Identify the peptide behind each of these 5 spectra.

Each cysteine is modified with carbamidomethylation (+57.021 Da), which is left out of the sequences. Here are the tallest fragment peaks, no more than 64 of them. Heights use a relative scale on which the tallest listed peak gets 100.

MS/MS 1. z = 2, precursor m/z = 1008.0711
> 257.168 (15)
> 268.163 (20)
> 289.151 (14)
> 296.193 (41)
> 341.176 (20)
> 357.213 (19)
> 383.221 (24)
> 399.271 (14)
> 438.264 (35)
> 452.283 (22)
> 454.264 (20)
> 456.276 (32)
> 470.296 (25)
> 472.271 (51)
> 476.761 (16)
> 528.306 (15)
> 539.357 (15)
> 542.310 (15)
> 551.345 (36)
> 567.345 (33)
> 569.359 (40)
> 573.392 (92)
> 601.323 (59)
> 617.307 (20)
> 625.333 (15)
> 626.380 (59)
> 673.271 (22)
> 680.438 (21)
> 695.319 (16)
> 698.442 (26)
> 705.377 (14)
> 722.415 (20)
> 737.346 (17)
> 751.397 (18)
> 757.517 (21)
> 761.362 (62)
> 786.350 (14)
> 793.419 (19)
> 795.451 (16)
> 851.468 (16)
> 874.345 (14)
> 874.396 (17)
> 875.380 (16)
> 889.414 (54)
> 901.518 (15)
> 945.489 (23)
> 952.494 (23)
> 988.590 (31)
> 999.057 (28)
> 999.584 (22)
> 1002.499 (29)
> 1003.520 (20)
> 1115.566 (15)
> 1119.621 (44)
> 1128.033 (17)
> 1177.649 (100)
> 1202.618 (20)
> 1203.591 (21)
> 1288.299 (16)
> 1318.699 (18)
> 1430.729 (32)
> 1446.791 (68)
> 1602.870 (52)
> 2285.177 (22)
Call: ITVVGVGNVGMACAISILLK
P(correct): 0.90
PTMs: only the fixed ones
Error: -2.1 ppm
Source protein: L-lactate dehydrogenase C chain (Ldhc, P00342)
Interpreted peaks:
> 257.168 (15) <?>
> 268.163 (20) <?>
> 289.151 (14) <?>
> 296.193 (41) <b3-H2O>
> 341.176 (20) <?>
> 357.213 (19) <int TVVG>
> 383.221 (24) <?>
> 399.271 (14) <?>
> 438.264 (35) <?>
> 452.283 (22) <b5-H2O>
> 454.264 (20) <?>
> 456.276 (32) <?>
> 470.296 (25) <b5>
> 472.271 (51) <?>
> 476.761 (16) <?>
> 528.306 (15) <?>
> 539.357 (15) <?>
> 542.310 (15) <?>
> 551.345 (36) <b6-H2O>
> 567.345 (33) <?>
> 569.359 (40) <b6>
> 573.392 (92) <y5>
> 601.323 (59) <?>
> 617.307 (20) <?>
> 625.333 (15) <?>
> 626.380 (59) <b7>
> 673.271 (22) <?>
> 680.438 (21) <?>
> 695.319 (16) <?>
> 698.442 (26) <?>
> 705.377 (14) <?>
> 722.415 (20) <b8-H2O>
> 737.346 (17) <?>
> 751.397 (18) <?>
> 757.517 (21) <y7>
> 761.362 (62) <?>
> 786.350 (14) <?>
> 793.419 (19) <y16-NH3++>
> 795.451 (16) <?>
> 851.468 (16) <y17++>
> 874.345 (14) <?>
> 874.396 (17) <?>
> 875.380 (16) <?>
> 889.414 (54) <?>
> 901.518 (15) <?>
> 945.489 (23) <?>
> 952.494 (23) <?>
> 988.590 (31) <y9>
> 999.057 (28) <p-H2O++>
> 999.584 (22) <?>
> 1002.499 (29) <?>
> 1003.520 (20) <?>
> 1115.566 (15) <?>
> 1119.621 (44) <y10>
> 1128.033 (17) <?>
> 1177.649 (100) <?>
> 1202.618 (20) <?>
> 1203.591 (21) <?>
> 1288.299 (16) <?>
> 1318.699 (18) <?>
> 1430.729 (32) <?>
> 1446.791 (68) <y14>
> 1602.870 (52) <y16>
> 2285.177 (22) <?>

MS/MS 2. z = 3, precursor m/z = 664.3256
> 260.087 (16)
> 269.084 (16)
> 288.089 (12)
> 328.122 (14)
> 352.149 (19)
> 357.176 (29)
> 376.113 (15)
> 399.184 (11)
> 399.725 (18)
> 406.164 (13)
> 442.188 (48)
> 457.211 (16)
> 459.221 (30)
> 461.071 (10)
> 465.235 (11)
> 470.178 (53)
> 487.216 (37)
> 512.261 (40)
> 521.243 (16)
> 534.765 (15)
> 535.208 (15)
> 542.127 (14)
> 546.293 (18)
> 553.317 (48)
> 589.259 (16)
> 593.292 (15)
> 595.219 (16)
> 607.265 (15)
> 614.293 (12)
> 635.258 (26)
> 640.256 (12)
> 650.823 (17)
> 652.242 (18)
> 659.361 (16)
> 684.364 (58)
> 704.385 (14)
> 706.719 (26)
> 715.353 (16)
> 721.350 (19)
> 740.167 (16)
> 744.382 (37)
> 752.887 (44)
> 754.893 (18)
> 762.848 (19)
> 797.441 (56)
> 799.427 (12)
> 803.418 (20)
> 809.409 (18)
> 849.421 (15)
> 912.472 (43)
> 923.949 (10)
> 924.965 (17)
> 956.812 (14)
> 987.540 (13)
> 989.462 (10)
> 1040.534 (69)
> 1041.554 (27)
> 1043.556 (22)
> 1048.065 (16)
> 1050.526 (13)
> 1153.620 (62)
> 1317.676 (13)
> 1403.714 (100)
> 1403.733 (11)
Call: SGDNITSYLQDIMHQIR
P(correct): 0.99
PTMs: none
Error: -1.4 ppm
Interpreted peaks:
> 260.087 (16) <b3>
> 269.084 (16) <?>
> 288.089 (12) <?>
> 328.122 (14) <?>
> 352.149 (19) <int TSY>
> 357.176 (29) <int LQD>
> 376.113 (15) <?>
> 399.184 (11) <?>
> 399.725 (18) <?>
> 406.164 (13) <?>
> 442.188 (48) <?>
> 457.211 (16) <?>
> 459.221 (30) <a5>
> 461.071 (10) <?>
> 465.235 (11) <int ITSY>
> 470.178 (53) <?>
> 487.216 (37) <b5>
> 512.261 (40) <y8-NH3++>
> 521.243 (16) <?>
> 534.765 (15) <?>
> 535.208 (15) <?>
> 542.127 (14) <?>
> 546.293 (18) <?>
> 553.317 (48) <y4>
> 589.259 (16) <?>
> 593.292 (15) <?>
> 595.219 (16) <?>
> 607.265 (15) <?>
> 614.293 (12) <?>
> 635.258 (26) <?>
> 640.256 (12) <?>
> 650.823 (17) <?>
> 652.242 (18) <?>
> 659.361 (16) <?>
> 684.364 (58) <y5>
> 704.385 (14) <?>
> 706.719 (26) <?>
> 715.353 (16) <?>
> 721.350 (19) <?>
> 740.167 (16) <?>
> 744.382 (37) <y12-NH3++>
> 752.887 (44) <y12++>
> 754.893 (18) <?>
> 762.848 (19) <?>
> 797.441 (56) <y6>
> 799.427 (12) <?>
> 803.418 (20) <?>
> 809.409 (18) <y13++>
> 849.421 (15) <?>
> 912.472 (43) <y7>
> 923.949 (10) <y15++>
> 924.965 (17) <?>
> 956.812 (14) <?>
> 987.540 (13) <?>
> 989.462 (10) <?>
> 1040.534 (69) <y8>
> 1041.554 (27) <?>
> 1043.556 (22) <?>
> 1048.065 (16) <?>
> 1050.526 (13) <?>
> 1153.620 (62) <y9>
> 1317.676 (13) <?>
> 1403.714 (100) <y11>
> 1403.733 (11) <?>

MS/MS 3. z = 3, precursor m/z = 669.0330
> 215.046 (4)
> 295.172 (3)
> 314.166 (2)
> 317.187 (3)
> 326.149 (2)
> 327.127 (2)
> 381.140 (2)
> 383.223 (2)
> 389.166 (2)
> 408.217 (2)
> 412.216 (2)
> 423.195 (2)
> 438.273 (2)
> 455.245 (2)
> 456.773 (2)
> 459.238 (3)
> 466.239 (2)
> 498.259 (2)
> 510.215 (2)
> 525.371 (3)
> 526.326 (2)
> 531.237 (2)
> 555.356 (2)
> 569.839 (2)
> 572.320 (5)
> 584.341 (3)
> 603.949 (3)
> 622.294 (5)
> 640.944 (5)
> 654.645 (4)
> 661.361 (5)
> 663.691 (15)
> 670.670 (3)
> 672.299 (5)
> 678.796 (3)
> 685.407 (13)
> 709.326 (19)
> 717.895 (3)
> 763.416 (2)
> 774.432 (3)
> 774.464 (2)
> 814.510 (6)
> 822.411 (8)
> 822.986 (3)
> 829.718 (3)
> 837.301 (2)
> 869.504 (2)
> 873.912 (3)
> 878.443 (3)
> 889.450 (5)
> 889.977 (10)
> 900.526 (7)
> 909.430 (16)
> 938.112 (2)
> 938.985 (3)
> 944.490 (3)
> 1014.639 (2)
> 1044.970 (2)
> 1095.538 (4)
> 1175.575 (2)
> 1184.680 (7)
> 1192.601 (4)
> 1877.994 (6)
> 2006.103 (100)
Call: KVACLIKPSVSISFNGER
P(correct): 0.99
PTMs: only the fixed ones
Error: -2.7 ppm
Interpreted peaks:
> 215.046 (4) <?>
> 295.172 (3) <?>
> 314.166 (2) <?>
> 317.187 (3) <?>
> 326.149 (2) <?>
> 327.127 (2) <?>
> 381.140 (2) <?>
> 383.223 (2) <?>
> 389.166 (2) <?>
> 408.217 (2) <?>
> 412.216 (2) <?>
> 423.195 (2) <?>
> 438.273 (2) <?>
> 455.245 (2) <?>
> 456.773 (2) <?>
> 459.238 (3) <b4>
> 466.239 (2) <?>
> 498.259 (2) <?>
> 510.215 (2) <?>
> 525.371 (3) <?>
> 526.326 (2) <?>
> 531.237 (2) <?>
> 555.356 (2) <?>
> 569.839 (2) <?>
> 572.320 (5) <b5>
> 584.341 (3) <?>
> 603.949 (3) <?>
> 622.294 (5) <y5>
> 640.944 (5) <?>
> 654.645 (4) <?>
> 661.361 (5) <?>
> 663.691 (15) <?>
> 670.670 (3) <?>
> 672.299 (5) <?>
> 678.796 (3) <?>
> 685.407 (13) <b6>
> 709.326 (19) <y6>
> 717.895 (3) <?>
> 763.416 (2) <?>
> 774.432 (3) <?>
> 774.464 (2) <?>
> 814.510 (6) <?>
> 822.411 (8) <y7>
> 822.986 (3) <?>
> 829.718 (3) <?>
> 837.301 (2) <?>
> 869.504 (2) <?>
> 873.912 (3) <?>
> 878.443 (3) <?>
> 889.450 (5) <y16++>
> 889.977 (10) <?>
> 900.526 (7) <?>
> 909.430 (16) <y8>
> 938.112 (2) <?>
> 938.985 (3) <y17++>
> 944.490 (3) <?>
> 1014.639 (2) <?>
> 1044.970 (2) <?>
> 1095.538 (4) <y10>
> 1175.575 (2) <y11-NH3>
> 1184.680 (7) <?>
> 1192.601 (4) <y11>
> 1877.994 (6) <?>
> 2006.103 (100) <?>

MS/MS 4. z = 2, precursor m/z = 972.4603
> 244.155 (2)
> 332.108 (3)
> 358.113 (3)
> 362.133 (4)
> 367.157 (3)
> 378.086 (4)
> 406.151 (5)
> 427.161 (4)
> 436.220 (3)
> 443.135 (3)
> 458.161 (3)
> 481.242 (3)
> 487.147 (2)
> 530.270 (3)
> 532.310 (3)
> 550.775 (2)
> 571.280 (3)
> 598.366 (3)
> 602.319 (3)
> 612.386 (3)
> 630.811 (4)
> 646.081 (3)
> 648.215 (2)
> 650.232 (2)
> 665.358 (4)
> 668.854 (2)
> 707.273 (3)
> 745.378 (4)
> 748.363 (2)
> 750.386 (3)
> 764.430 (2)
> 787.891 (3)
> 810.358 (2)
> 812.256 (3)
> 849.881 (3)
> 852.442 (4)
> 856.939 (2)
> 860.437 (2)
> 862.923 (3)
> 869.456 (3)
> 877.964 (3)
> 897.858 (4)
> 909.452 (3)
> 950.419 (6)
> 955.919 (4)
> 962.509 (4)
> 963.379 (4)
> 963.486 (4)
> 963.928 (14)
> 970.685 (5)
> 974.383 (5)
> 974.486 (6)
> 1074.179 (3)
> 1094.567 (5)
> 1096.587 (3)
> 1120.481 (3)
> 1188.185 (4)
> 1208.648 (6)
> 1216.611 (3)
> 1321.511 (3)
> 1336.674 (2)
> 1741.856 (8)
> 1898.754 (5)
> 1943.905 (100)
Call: SDEFEEIQNHIIDQAR
P(correct): 0.90
PTMs: none
Error: +2.0 ppm
Source protein: Dynein axonemal heavy chain 2 (Dnah2, P0C6F1)
Interpreted peaks:
> 244.155 (2) <?>
> 332.108 (3) <b3>
> 358.113 (3) <?>
> 362.133 (4) <?>
> 367.157 (3) <?>
> 378.086 (4) <?>
> 406.151 (5) <?>
> 427.161 (4) <?>
> 436.220 (3) <?>
> 443.135 (3) <?>
> 458.161 (3) <?>
> 481.242 (3) <?>
> 487.147 (2) <?>
> 530.270 (3) <?>
> 532.310 (3) <?>
> 550.775 (2) <?>
> 571.280 (3) <?>
> 598.366 (3) <?>
> 602.319 (3) <y5>
> 612.386 (3) <?>
> 630.811 (4) <?>
> 646.081 (3) <?>
> 648.215 (2) <?>
> 650.232 (2) <?>
> 665.358 (4) <?>
> 668.854 (2) <y11++>
> 707.273 (3) <?>
> 745.378 (4) <?>
> 748.363 (2) <?>
> 750.386 (3) <?>
> 764.430 (2) <?>
> 787.891 (3) <?>
> 810.358 (2) <?>
> 812.256 (3) <?>
> 849.881 (3) <b14++>
> 852.442 (4) <?>
> 856.939 (2) <?>
> 860.437 (2) <?>
> 862.923 (3) <y14-NH3++>
> 869.456 (3) <?>
> 877.964 (3) <?>
> 897.858 (4) <?>
> 909.452 (3) <?>
> 950.419 (6) <?>
> 955.919 (4) <?>
> 962.509 (4) <?>
> 963.379 (4) <?>
> 963.486 (4) <?>
> 963.928 (14) <p-NH3++>
> 970.685 (5) <?>
> 974.383 (5) <?>
> 974.486 (6) <?>
> 1074.179 (3) <?>
> 1094.567 (5) <y9>
> 1096.587 (3) <?>
> 1120.481 (3) <?>
> 1188.185 (4) <?>
> 1208.648 (6) <?>
> 1216.611 (3) <?>
> 1321.511 (3) <?>
> 1336.674 (2) <y11>
> 1741.856 (8) <y14>
> 1898.754 (5) <?>
> 1943.905 (100) <p>

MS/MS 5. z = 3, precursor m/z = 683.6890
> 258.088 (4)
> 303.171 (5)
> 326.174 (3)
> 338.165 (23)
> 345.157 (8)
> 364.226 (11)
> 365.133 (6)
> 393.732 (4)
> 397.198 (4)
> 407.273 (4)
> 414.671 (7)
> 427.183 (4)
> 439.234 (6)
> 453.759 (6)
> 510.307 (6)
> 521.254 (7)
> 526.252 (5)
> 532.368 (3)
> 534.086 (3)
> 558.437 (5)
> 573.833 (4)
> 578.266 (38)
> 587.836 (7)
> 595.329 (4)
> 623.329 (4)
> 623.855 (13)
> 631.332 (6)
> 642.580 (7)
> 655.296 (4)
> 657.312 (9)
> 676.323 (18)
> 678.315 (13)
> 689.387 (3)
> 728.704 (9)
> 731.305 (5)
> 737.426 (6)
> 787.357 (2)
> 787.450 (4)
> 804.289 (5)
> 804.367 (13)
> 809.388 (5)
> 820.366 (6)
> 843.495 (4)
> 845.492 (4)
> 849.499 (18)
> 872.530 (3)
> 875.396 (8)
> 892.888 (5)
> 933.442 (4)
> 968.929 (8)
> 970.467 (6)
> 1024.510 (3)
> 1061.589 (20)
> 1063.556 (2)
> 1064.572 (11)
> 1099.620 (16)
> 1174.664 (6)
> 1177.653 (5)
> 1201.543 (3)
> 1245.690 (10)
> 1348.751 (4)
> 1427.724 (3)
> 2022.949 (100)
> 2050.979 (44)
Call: AGFPIHLLPDIAEPGSMAGR
P(correct): 0.90
PTMs: none
Error: -3.0 ppm
Source protein: Sedoheptulokinase (Shpk, Q9D5J6)
Interpreted peaks:
> 258.088 (4) <?>
> 303.171 (5) <?>
> 326.174 (3) <int LPD>
> 338.165 (23) <y7++>
> 345.157 (8) <?>
> 364.226 (11) <?>
> 365.133 (6) <?>
> 393.732 (4) <?>
> 397.198 (4) <?>
> 407.273 (4) <?>
> 414.671 (7) <?>
> 427.183 (4) <?>
> 439.234 (6) <?>
> 453.759 (6) <?>
> 510.307 (6) <?>
> 521.254 (7) <y5>
> 526.252 (5) <int PDIAE>
> 532.368 (3) <?>
> 534.086 (3) <?>
> 558.437 (5) <?>
> 573.833 (4) <?>
> 578.266 (38) <y6>
> 587.836 (7) <b11++>
> 595.329 (4) <?>
> 623.329 (4) <b6>
> 623.855 (13) <?>
> 631.332 (6) <?>
> 642.580 (7) <?>
> 655.296 (4) <?>
> 657.312 (9) <y7-H2O>
> 676.323 (18) <?>
> 678.315 (13) <?>
> 689.387 (3) <?>
> 728.704 (9) <?>
> 731.305 (5) <?>
> 737.426 (6) <?>
> 787.357 (2) <?>
> 787.450 (4) <?>
> 804.289 (5) <?>
> 804.367 (13) <y8>
> 809.388 (5) <?>
> 820.366 (6) <?>
> 843.495 (4) <?>
> 845.492 (4) <?>
> 849.499 (18) <b8>
> 872.530 (3) <?>
> 875.396 (8) <y9>
> 892.888 (5) <?>
> 933.442 (4) <?>
> 968.929 (8) <?>
> 970.467 (6) <y10-H2O>
> 1024.510 (3) <?>
> 1061.589 (20) <b10>
> 1063.556 (2) <?>
> 1064.572 (11) <?>
> 1099.620 (16) <?>
> 1174.664 (6) <b11>
> 1177.653 (5) <?>
> 1201.543 (3) <?>
> 1245.690 (10) <b12>
> 1348.751 (4) <?>
> 1427.724 (3) <?>
> 2022.949 (100) <?>
> 2050.979 (44) <?>

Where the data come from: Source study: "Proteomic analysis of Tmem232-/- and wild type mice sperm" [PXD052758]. Source organism: Mus musculus. Digestion enzyme: trypsin. Measurements were performed with timsTOF Pro as the instrument. Processing: isotope clusters collapsed and converted to charge 1; other peaks left as measured.